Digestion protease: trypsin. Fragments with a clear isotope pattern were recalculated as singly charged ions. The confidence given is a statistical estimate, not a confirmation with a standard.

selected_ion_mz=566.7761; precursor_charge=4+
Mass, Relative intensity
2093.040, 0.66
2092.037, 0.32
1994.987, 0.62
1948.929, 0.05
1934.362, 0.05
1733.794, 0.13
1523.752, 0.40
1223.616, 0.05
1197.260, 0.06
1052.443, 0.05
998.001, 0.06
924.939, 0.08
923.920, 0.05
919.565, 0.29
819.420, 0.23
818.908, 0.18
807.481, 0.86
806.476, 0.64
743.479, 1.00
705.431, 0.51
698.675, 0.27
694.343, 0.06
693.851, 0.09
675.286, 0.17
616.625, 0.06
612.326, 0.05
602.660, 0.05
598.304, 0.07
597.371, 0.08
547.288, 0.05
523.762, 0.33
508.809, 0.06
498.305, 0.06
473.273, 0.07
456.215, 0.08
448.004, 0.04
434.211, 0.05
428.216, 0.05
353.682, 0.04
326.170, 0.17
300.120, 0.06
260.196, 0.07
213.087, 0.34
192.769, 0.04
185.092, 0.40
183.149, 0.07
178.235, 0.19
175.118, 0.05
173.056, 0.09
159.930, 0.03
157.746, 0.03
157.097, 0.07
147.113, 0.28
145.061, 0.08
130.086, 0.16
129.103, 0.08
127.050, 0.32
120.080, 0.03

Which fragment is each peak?
147.113 y1
743.479 y6
473.273 y8++
693.851 y11++
1523.752 y12
1994.987 y17
998.001 y17++
2092.037 y18
523.762 y18++++
173.056 b2
129.103 y1-H2O
130.086 y1-NH3
145.061 a2
300.120 internal-DPS
498.305 internal-IRDI
2093.040 y18 13C

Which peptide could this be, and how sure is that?
GDPSDGVLHYYDSDIRDIVK
Probability: 99%